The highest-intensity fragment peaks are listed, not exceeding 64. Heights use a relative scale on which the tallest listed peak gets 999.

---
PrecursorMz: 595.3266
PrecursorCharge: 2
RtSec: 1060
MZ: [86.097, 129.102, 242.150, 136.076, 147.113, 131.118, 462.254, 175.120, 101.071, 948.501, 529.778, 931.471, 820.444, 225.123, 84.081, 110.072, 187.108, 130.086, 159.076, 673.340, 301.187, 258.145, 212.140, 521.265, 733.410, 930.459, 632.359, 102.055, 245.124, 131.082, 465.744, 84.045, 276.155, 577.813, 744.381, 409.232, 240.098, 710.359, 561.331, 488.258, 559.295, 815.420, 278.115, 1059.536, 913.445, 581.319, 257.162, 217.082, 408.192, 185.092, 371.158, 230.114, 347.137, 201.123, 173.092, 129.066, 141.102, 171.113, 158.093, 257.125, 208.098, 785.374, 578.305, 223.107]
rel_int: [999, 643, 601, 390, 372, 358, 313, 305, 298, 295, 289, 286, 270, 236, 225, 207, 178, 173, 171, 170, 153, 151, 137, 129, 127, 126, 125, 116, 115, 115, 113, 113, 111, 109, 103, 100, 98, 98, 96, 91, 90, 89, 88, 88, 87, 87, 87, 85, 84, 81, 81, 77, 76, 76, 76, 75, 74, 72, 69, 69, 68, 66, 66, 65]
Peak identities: immonium E-H2O = 84.045 | immonium K-NH3 = 84.081 | immonium L/I = 86.097 | immonium Q = 101.071 | immonium E = 102.055 | y1-H2O+ = 129.102 | y1-NH3+ = 130.086 | y1+ = 147.113 | internal AV = 171.113 | internal TA = 173.092 | b2-NH3+ = 225.123 | b2+ = 242.150 | internal QQ = 257.125 | y2-H2O+ = 258.145 | y2+ = 276.155 | y3+ = 462.254 | y8-H2O++ = 465.744 | y9-H2O++ = 529.778 | y4+ = 561.331 | y5+ = 632.359 | y6+ = 733.410 | y7+ = 820.444 | y8-NH3+ = 931.471 | y8+ = 948.501 | y9-NH3+ = 1059.536
Interpretation: IQQSTAVK[Carboxymethyl]EK (likely)
Precursor neutral mass: 1188.639 Da

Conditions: Species in the dataset: Caenorhabditis elegans and Homo sapiens. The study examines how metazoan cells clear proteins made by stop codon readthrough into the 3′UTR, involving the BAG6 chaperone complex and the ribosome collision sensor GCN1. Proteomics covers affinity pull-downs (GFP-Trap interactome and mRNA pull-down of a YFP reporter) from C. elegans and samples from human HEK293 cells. Digestion: trypsin. Instrument: Q Exactive HF; fragmentation: HCD.